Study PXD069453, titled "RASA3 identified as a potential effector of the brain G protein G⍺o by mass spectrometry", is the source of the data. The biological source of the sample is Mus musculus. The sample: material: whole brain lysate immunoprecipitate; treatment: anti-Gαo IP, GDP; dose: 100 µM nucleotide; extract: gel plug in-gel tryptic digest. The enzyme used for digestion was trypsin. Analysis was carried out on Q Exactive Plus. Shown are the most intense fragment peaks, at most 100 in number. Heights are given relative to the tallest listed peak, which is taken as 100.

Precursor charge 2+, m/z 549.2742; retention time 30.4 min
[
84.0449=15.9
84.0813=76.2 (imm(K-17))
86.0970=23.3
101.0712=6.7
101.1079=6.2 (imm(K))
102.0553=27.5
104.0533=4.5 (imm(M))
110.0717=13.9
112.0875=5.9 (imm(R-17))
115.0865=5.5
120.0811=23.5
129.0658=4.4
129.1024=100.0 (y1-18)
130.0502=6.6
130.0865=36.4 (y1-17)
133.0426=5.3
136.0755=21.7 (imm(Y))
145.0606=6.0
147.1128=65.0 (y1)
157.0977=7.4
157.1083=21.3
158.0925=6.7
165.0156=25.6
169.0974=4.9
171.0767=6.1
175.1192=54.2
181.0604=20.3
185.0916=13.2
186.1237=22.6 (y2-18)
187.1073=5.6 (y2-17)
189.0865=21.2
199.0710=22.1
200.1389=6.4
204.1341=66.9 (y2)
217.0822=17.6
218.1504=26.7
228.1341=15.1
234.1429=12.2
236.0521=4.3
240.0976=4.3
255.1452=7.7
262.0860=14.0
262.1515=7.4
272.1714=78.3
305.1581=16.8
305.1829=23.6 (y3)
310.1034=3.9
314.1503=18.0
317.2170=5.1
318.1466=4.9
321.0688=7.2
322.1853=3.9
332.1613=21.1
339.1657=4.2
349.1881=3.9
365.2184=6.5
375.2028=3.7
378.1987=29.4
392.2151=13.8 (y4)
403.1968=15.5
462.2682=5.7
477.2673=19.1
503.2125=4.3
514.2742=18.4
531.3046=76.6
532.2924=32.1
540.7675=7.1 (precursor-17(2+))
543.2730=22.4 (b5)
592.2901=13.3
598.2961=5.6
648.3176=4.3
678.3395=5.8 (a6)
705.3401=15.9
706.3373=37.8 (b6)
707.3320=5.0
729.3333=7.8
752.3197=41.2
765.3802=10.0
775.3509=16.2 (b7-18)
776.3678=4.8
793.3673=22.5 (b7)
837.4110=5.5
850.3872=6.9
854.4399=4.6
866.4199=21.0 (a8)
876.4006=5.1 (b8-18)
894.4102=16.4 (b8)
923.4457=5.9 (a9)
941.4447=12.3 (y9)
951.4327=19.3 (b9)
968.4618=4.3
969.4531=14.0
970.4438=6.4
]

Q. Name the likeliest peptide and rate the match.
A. RPASMYSTGK [0.99]

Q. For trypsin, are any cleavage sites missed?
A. Missed sites: 0.

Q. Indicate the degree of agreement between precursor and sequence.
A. From the calculated m/z, 549.2740, an error of +0.3 ppm follows.

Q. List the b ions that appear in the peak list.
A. b5, b6, b7, b8 and b9.